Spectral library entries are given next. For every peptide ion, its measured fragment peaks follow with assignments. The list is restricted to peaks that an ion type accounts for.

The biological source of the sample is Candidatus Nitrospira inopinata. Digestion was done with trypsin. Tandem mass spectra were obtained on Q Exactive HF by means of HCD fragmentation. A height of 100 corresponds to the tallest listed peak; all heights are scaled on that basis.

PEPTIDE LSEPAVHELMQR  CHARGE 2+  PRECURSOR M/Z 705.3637
(1080.564, 57%) (y(9));
(983.512, 15%) (y(8));
(912.474, 22%) (y(7));
(813.406, 73%) (y(6));
(696.363, 19%) (p-H2O++);
(676.346, 28%) (y(5));
(596.302, 23%) (y(10)-H2O++);
(547.305, 17%) (y(4));
(540.786, 100%) (y(9)++);
(456.740, 14%) (y(7)++);
(407.206, 21%) (y(6)++);
(312.156, 11%) (b(3)-H2O);
(201.124, 12%) (b(2));
(183.113, 19%) (b(2)-H2O);
(175.119, 30%) (y(1));
(173.129, 11%) (a(2));
(169.098, 22%) (internal PA);
(110.072, 21%) (imm. H);
(102.056, 15%) (imm. E);
(101.072, 15%) (imm. Q)
Confidence in the match: 99%

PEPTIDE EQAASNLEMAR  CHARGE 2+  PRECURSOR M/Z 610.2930
(962.474, 100%) (y(9));
(891.437, 62%) (y(8));
(820.400, 98%) (y(7));
(733.368, 37%) (y(6));
(619.325, 25%) (y(5));
(506.240, 32%) (y(4));
(382.173, 13%) (b(4)-H2O);
(377.198, 30%) (y(3));
(311.136, 97%) (b(3)-H2O);
(258.109, 36%) (b(2));
(246.157, 14%) (y(2));
(241.082, 13%) (b(2)-NH3);
(240.098, 92%) (b(2)-H2O);
(230.114, 14%) (a(2));
(175.119, 96%) (y(1));
(158.093, 16%) (y(1)-NH3);
(143.082, 14%) (internal AA);
(115.087, 20%) (internal AA-CO);
(102.056, 35%) (a(1));
(86.097, 28%) (imm. L/I)
Confidence in the match: 99%

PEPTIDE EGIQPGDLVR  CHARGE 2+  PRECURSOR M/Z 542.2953
(784.433, 12%) (y(7));
(767.406, 12%) (y(7)-NH3);
(766.422, 3%) (y(7)-H2O);
(656.374, 100%) (y(6));
(639.347, 3%) (y(6)-NH3);
(559.321, 9%) (y(5));
(387.272, 13%) (y(3));
(383.715, 15%) (y(7)-H2O++);
(383.193, 4%) (internal PGDL);
(328.691, 7%) (y(6)++);
(300.156, 6%) (b(3));
(299.172, 9%) (internal GIQ);
(282.145, 14%) (b(3)-H2O);
(274.188, 4%) (y(2));
(270.109, 3%) (internal PGD);
(242.150, 7%) (internal IQ);
(187.072, 18%) (b(2));
(175.119, 20%) (y(1));
(169.061, 5%) (b(2)-H2O);
(101.072, 22%) (imm. Q);
(86.097, 66%) (imm. L/I);
(84.045, 12%) (imm. E-H2O)
Confidence in the match: 99%

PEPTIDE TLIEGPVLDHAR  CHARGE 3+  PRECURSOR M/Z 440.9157
(993.515, 8%) (y(9));
(864.470, 23%) (y(8));
(807.449, 7%) (y(7));
(611.327, 35%) (y(5));
(498.243, 23%) (y(4));
(488.255, 12%) (y(9)-H2O++);
(432.739, 22%) (y(8)++);
(404.228, 15%) (y(7)++);
(383.216, 27%) (y(3));
(367.232, 7%) (internal GPVL);
(246.157, 9%) (y(2));
(243.134, 8%) (internal IE);
(215.140, 43%) (b(2));
(187.145, 100%) (a(2));
(175.119, 23%) (y(1));
(155.082, 13%) (internal GP);
(127.087, 36%) (internal GP-CO);
(110.072, 29%) (imm. H)
Confidence in the match: 99%

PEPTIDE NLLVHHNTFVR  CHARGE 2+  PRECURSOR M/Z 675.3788
(1122.621, 19%) (y(9));
(1009.534, 46%) (y(8));
(910.465, 100%) (y(7));
(773.407, 80%) (y(6));
(636.348, 34%) (y(5));
(577.348, 9%) (b(5));
(561.814, 22%) (y(9)++);
(505.272, 16%) (y(8)++);
(455.737, 49%) (y(7)++);
(440.286, 8%) (b(4));
(387.207, 20%) (y(6)++);
(341.219, 60%) (b(3));
(324.193, 7%) (b(3)-NH3);
(313.224, 11%) (a(3));
(237.135, 10%) (internal VH);
(228.135, 67%) (b(2));
(200.140, 58%) (a(2));
(175.119, 43%) (y(1));
(110.072, 37%) (imm. H)
Confidence in the match: 99%